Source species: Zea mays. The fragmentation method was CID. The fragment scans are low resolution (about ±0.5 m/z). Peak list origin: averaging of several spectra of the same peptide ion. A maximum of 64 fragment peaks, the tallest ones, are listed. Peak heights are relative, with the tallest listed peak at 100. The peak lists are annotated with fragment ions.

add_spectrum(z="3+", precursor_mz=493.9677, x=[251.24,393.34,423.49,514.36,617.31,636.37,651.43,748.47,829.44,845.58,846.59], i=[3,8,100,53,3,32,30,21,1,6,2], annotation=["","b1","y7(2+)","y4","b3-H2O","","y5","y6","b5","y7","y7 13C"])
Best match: (tmt)-YIEPPHIILR [0.99]
Modified residues: a TMT 6/10/11-plex tag on the N-terminus; Monoisotopic mass: 1478.8812 Da; Cleavages seen: 5 of 9; Order not shown by the fragments: I2-E3, I7-R10